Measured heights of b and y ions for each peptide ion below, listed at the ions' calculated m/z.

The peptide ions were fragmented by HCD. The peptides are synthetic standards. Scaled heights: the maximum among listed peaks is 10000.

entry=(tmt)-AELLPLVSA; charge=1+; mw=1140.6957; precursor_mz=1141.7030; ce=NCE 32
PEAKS
276.1554: 200 y3,
301.2073: 700 b1,
430.2499: 3899 b2,
486.2922: 700 y5,
543.3340: 8999 b3,
599.3763: 200 y6,
656.4180: 10000 b4,
753.4708: 600 b5,
866.5549: 1400 b6,
965.6233: 900 b7,
1052.6553: 200 b8

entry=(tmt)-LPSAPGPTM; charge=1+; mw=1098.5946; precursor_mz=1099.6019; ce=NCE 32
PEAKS
251.1060: 200 y2,
343.2543: 6299 b1,
348.1588: 1801 y3,
405.1802: 900 y4,
440.3070: 500 b2,
502.2330: 10000 y5,
527.3391: 3201 b3,
573.2701: 1600 y6,
598.3762: 8101 b4,
695.4290: 300 b5,
752.4504: 1000 b6,
757.3549: 2700 y8,
950.5508: 400 b8

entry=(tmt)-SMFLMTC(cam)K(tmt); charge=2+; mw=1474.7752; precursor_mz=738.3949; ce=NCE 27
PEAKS
317.2022: 7402 b1,
376.2757: 4600 y1,
448.2427: 7300 b2,
536.3064: 4700 y2,
595.3112: 8901 b3,
637.3541: 9199 y3,
708.3952: 9902 b4,
768.3945: 10000 y4,
839.4357: 4800 b5,
881.4786: 5698 y5,
940.4833: 2200 b6,
1028.5470: 3999 y6,
1100.5140: 1300 b7,
1159.5875: 2000 y7

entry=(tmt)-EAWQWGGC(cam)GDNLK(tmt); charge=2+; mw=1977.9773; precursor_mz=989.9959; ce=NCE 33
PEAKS
359.2128: 8945 b1,
376.2757: 8423 y1,
430.2499: 8423 b2,
489.3598: 2106 y2,
603.4027: 9473 y3,
616.3292: 6841 b3,
718.4297: 526 y4,
744.3878: 10000 b4,
775.4511: 2106 y5,
930.4671: 3684 b5,
935.4818: 1053 y6,
987.4886: 1578 b6,
992.5032: 2632 y7,
1044.5100: 526 b7,
1049.5247: 6313 y8,
1235.6040: 4211 y9,
1363.6626: 1578 y10,
1376.5891: 2106 b10,
1549.7419: 1053 y11,
1603.7161: 526 b12,
1620.7791: 526 y12

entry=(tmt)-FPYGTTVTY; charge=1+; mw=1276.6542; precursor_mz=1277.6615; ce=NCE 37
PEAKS
182.0812: 100 y1,
283.1288: 500 y2,
377.2386: 10000 b1,
474.2914: 1500 b2,
637.3547: 1801 b3,
694.3762: 1899 b4,
795.4238: 2000 b5,
896.4716: 1700 b6,
901.4302: 200 y8,
995.5400: 400 b7,
1096.5876: 200 b8

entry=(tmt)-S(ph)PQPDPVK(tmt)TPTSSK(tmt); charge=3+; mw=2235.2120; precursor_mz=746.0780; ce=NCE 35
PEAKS
376.2757: 1700 y1,
397.1686: 3000 b1,
463.3078: 300 y2,
550.3398: 300 y3,
603.8765: 800 y7^2,
622.2799: 800 b3,
651.3875: 200 y4,
653.4108: 200 y8^2,
694.3730: 400 b8^2,
701.9371: 10000 y9^2,
748.4402: 2500 y5,
759.4506: 100 y10^2,
807.9770: 1801 y11^2,
834.3596: 1200 b5,
849.4879: 800 y6,
920.5327: 1200 y13^2,
1206.7458: 100 y7,
1402.8669: 200 y9

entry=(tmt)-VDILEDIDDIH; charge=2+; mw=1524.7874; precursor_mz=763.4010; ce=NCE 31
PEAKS
156.0768: 10000 y1,
269.1608: 2600 y2,
329.2386: 500 b1,
384.1878: 700 y3,
444.2656: 1400 b2,
499.2147: 400 y4,
557.3496: 1000 b3,
612.2988: 700 y5,
670.4337: 1400 b4,
727.3257: 200 y6,
799.4763: 1300 b5,
914.5032: 3301 b6,
1027.5873: 600 b7,
1082.5364: 200 y9,
1142.6143: 800 b8,
1197.5634: 100 y10,
1257.6412: 5601 b9,
1370.7252: 2000 b10

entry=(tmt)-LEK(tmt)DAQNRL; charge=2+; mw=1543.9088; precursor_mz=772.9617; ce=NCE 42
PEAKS
288.2030: 800 y2,
343.2543: 1700 b1,
402.2459: 600 y3,
472.2969: 2100 b2,
472.7945: 3201 b4^2,
508.3130: 500 b5^2,
530.3045: 400 y4,
537.3169: 500 y7^2,
572.3423: 900 b6^2,
601.3416: 10000 y5,
601.8382: 300 y8^2,
629.3638: 1400 b7^2,
707.4144: 1200 b8^2,
829.5547: 500 b3,
944.5817: 3401 b4,
1015.6188: 300 b5,
1073.6265: 600 y7,
1143.6774: 300 b6,
1202.6691: 800 y8,
1257.7203: 1000 b7

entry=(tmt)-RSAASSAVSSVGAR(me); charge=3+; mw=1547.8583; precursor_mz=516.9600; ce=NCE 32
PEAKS
189.1346: 1801 y1,
193.6393: 200 b1^2,
237.1553: 300 b2^2,
260.1717: 200 y2,
272.6739: 200 b3^2,
295.6665: 200 y6^2,
308.1924: 300 b4^2,
317.1932: 2100 y3,
345.2007: 300 y7^2,
351.7084: 1000 b5^2,
395.2245: 1899 b6^2,
416.2616: 1600 y4,
430.7430: 6899 b7^2,
480.2772: 7202 b8^2,
503.2936: 3701 y5,
523.7932: 3301 b9^2,
567.3093: 1899 b10^2,
590.3256: 10000 y6,
616.8434: 800 b11^2,
645.3542: 2100 b12^2,
680.8727: 1300 b13^2,
689.3940: 2400 y7,
760.4312: 1000 y8,
789.4417: 600 b6,
847.4632: 500 y9,
860.4788: 2100 b7,
959.5472: 500 b8

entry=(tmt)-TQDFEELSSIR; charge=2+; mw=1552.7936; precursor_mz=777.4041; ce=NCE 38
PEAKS
175.1190: 8301 y1,
288.2030: 1300 y2,
331.2179: 3601 b1,
375.2350: 1200 y3,
459.2765: 1801 b2,
462.2671: 1400 y4,
574.3034: 10000 b3,
575.3511: 3999 y5,
704.3937: 2800 y6,
721.3718: 2900 b4,
833.4363: 1100 y7,
850.4144: 4600 b5,
979.4570: 6299 b6,
980.5048: 8198 y8,
1092.5410: 1600 b7,
1095.5317: 1500 y9,
1179.5731: 1000 b8,
1223.5902: 1700 y10,
1266.6051: 700 b9,
1379.6892: 1400 b10

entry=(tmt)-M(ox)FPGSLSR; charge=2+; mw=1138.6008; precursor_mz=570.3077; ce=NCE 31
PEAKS
175.1190: 10000 y1,
262.1510: 400 y2,
375.2350: 300 y3,
377.2056: 3201 b1,
519.2885: 700 y5,
524.2740: 2800 b2,
616.3413: 7002 y6,
678.3483: 700 b4,
763.4097: 5698 y7,
765.3802: 2400 b5,
878.4644: 2200 b6,
965.4964: 2000 b7

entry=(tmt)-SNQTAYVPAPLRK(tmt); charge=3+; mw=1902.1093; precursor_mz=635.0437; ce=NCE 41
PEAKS
266.6920: 100 y2^2,
317.2022: 1600 b1,
371.7605: 1000 y4^2,
376.2757: 3999 y1,
407.2790: 200 y5^2,
431.2452: 1700 b2,
455.8054: 3501 y6^2,
505.3396: 700 y7^2,
559.3038: 2900 b3,
586.8713: 400 y8^2,
622.3898: 700 y9^2,
660.3514: 3999 b4,
672.9137: 500 y10^2,
731.3885: 10000 b5,
736.9430: 400 y11^2,
742.5137: 1400 y4,
764.4277: 400 b12^2,
793.9644: 500 y12^2,
813.5508: 700 y5,
910.6036: 10000 y6,
993.5203: 2200 b7,
1009.6720: 1400 y7,
1161.6101: 300 b9,
1172.7354: 1500 y8,
1243.7725: 1100 y9,
1344.8201: 700 y10,
1472.8787: 200 y11

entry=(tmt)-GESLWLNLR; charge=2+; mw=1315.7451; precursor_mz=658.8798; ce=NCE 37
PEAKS
175.1190: 6802 y1,
287.1917: 1200 b1,
288.2030: 1600 y2,
402.2459: 800 y3,
416.2343: 2400 b2,
503.2663: 2800 b3,
515.3300: 800 y4,
616.3503: 10000 b4,
701.4093: 1600 y5,
802.4297: 8799 b5,
814.4934: 800 y6,
901.5254: 2800 y7,
915.5137: 3601 b6,
1029.5566: 3999 b7,
1030.5680: 2400 y8,
1142.6407: 1600 b8

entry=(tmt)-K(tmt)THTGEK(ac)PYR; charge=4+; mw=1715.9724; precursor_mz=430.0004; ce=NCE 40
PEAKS
175.1190: 8599 y1,
294.2177: 1000 b1^2,
338.1823: 3201 y2,
344.7415: 3401 b2^2,
413.2710: 3899 b3^2,
435.2350: 10000 y3,
492.3055: 1700 b5^2,
556.8268: 2400 b6^2,
605.3406: 2200 y4,
734.3832: 900 y5,
791.4046: 2200 y6